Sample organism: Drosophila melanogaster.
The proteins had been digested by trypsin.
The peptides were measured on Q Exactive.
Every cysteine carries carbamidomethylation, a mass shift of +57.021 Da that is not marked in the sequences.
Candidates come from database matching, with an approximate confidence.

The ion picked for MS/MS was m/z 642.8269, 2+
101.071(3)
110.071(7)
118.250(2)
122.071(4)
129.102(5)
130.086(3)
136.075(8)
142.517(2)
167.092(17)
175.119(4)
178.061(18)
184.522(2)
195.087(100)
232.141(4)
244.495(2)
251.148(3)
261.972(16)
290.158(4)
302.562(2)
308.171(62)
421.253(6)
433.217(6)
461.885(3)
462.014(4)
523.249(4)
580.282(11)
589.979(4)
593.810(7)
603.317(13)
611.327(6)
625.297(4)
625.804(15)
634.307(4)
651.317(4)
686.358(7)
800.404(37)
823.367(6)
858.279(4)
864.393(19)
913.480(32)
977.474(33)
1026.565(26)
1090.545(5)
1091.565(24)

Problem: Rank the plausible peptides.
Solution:
* GHILNM(+15.99)GIGGSGR | 0.99

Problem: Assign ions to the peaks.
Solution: b2 at 195.087, b3 at 308.171, y9-CH4SO at 800.404, y10 at 977.474, y10-CH4SO at 913.480, y11-CH4SO at 1026.565, y9 at 864.393, a2 at 167.092, y7 at 603.317, imm. H at 110.071, y8-CH4SO at 686.358, y5 at 433.217, b4 at 421.253, y2 at 232.141, precursor-NH3^2 at 634.307, y1 at 175.119, b3-H2O at 290.158, int HI at 251.148

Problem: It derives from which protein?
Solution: Dynein axonemal heavy chain 2 (kl-2, Q5LJP0), residues 2776 to 2788; it is shared, with other genes numbering 1.

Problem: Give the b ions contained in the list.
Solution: b2, b3 and b4.

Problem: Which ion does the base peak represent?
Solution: At m/z 195.087 the ion is b2, which denotes the first 2 residues (GH), charge 1+.

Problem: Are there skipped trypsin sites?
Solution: No, none.